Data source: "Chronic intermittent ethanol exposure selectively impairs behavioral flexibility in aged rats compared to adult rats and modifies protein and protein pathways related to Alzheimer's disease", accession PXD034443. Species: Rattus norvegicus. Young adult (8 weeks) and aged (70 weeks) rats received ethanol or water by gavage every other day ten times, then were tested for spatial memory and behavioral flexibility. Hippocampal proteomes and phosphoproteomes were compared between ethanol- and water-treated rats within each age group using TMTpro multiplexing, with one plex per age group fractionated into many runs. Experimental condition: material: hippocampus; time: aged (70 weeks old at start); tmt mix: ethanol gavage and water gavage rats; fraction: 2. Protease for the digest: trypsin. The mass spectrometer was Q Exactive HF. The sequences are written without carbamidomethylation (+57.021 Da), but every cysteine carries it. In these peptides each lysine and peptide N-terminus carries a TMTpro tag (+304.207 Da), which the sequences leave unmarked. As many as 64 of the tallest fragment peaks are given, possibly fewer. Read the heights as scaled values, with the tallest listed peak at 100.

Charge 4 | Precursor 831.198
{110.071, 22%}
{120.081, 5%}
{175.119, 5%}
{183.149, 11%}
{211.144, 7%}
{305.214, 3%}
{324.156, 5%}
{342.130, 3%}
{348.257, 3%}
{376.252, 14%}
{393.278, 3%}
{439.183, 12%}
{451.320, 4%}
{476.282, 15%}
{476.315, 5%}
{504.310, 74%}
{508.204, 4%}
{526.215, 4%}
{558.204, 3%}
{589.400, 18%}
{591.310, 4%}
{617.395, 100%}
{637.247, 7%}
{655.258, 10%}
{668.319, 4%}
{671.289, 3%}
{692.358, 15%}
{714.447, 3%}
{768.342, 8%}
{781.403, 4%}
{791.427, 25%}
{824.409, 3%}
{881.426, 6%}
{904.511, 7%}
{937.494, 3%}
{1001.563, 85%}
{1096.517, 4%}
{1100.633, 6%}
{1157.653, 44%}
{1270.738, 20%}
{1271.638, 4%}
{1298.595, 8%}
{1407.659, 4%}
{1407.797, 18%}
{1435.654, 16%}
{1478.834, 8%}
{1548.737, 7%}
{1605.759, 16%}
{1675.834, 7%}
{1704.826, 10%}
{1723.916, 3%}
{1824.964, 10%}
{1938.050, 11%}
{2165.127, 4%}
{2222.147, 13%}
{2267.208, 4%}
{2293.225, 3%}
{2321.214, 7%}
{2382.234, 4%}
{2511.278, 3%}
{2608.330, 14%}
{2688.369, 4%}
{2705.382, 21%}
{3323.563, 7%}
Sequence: AQIPPEDSEIITNMAHLGVPIVTDSTLR (confidence 99%)
Calculated monoisotopic mass: 3320.7611 Da
Explained intensity: 84%
Bond coverage: 23 of 27
Protein match: Syntaxin-binding protein 1 (Stxbp1, P61765)
Neutral mass: 3320.763 Da
Explained peaks: 110.071 -> immonium H | 175.119 -> y1 | 183.149 -> internal-IP-CO | 211.144 -> internal-IP | 305.214 -> tag ion | 324.156 -> internal-PPE | 342.130 -> internal-PED | 348.257 -> a1 | 376.252 -> b1 | 439.183 -> internal-PPED | 476.282 -> y4 | 476.315 -> a2 | 504.310 -> b2 | 526.215 -> internal-PPEDS | 558.204 -> internal-PEDSE | 589.400 -> a3 | 591.310 -> y5 | 617.395 -> b3 | 655.258 -> internal-PPEDSE | 671.289 -> internal-PEDSEI | 692.358 -> y6 | 714.447 -> b4 | 791.427 -> y7 | 904.511 -> y8 | 1001.563 -> y9 | 1100.633 -> y10 | 1157.653 -> y11 | 1270.738 -> y12 | 1271.638 -> b9 | 1407.797 -> y13 | 1478.834 -> y14 | 1723.916 -> y16 | 1824.964 -> y17 | 1938.050 -> y18 | 2165.127 -> b17 | 2222.147 -> b18 | 2267.208 -> y21 | 2293.225 -> a19 | 2321.214 -> b19 | 2382.234 -> y22 | 2511.278 -> y23 | 2608.330 -> y24 | 2688.369 -> y25-NH3 | 2705.382 -> y25